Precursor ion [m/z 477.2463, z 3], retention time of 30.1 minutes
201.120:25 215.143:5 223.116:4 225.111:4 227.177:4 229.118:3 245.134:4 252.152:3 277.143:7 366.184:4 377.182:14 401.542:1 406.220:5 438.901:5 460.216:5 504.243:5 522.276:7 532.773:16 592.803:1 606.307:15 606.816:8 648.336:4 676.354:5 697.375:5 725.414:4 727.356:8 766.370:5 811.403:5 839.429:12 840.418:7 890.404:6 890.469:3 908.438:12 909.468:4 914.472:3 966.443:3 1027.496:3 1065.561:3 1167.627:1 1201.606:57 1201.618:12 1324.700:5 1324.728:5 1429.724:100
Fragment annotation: 377.18 (y3); 811.40 (y7); 908.44 (y8); 532.77 (y9++); 1201.61 (y10); 438.90 (y11+++); 229.12 (b2); 366.18 (b3); 522.28 (b4); 676.35 (b6); 839.43 (b7); 460.22 (y4-H2O); 592.80 (y10-NH3++); 201.12 (a2); 1429.72 (prec)
Putative IDs:
1) DLHRPGYLTSDR, probability 0.99
PTMs: none
Elemental formula: C61H96N20O20
Calculated monoisotopic mass: 1428.7110 Da
Precursor error: +4.3 ppm
Matched intensity: 65%
Measured neutral mass: 1428.717 Da
Residues whose order the peaks leave open: L8-T9, S10-R12

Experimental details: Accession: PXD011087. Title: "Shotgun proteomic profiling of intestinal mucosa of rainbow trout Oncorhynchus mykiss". The analysed material came from Oncorhynchus mykiss. Sample details: material: posterior intestinal mucosa; treatment: Yersinia ruckeri biotype 1 (CSF007-82) bath exposure; time: 3 days post exposure; extract: FASP tryptic digest. Proteolysis was carried out with trypsin. The experiment used TripleTOF 5600 as its mass spectrometer.